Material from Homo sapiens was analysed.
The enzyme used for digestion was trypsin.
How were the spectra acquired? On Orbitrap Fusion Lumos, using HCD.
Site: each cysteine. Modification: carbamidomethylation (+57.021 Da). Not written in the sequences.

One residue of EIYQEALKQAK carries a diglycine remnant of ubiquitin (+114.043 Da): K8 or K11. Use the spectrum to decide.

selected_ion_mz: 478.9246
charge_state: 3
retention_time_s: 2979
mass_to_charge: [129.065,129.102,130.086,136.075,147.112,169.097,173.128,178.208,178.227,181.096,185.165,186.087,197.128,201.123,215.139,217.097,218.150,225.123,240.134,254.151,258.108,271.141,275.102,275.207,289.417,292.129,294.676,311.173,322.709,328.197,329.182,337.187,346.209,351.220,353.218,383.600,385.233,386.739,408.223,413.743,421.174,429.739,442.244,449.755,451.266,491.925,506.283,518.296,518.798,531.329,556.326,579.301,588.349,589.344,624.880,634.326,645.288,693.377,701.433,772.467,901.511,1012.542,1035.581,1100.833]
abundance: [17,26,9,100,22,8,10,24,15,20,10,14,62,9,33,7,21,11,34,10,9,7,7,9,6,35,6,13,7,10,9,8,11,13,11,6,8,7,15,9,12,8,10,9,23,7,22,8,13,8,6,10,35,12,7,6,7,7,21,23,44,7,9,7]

Putting the modification on K8 matches y1 at 147.112, y2 at 218.150 and y3 at 346.209; putting it on K11 does not. It is on K8, making the peptide EIYQEALK(+114.04)QAK.

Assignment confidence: high, 99%
Interpreted peaks:
* 129.102 = y1-H2O
* 130.086 = y1-NH3
* 136.075 = Imm-Y
* 147.112 = y1
* 201.123 = y2-NH3
* 215.139 = a2
* 218.150 = y2
* 225.123 = b2-H2O
* 258.108 = int(QE)
* 292.129 = int(YQ)
* 294.676 = y4^2
* 328.197 = y3-H2O
* 329.182 = y3-NH3
* 346.209 = y3
* 351.220 = y5^2
* 386.739 = y6^2
* 421.174 = int(YQE)
* 442.244 = int(K(+114.04)QA)
* 451.266 = y7^2
* 506.283 = y8-H2O^2
* 588.349 = y4
* 645.288 = b5-H2O
* 701.433 = y5
* 772.467 = y6
* 901.511 = y7
* 1012.542 = y8-NH3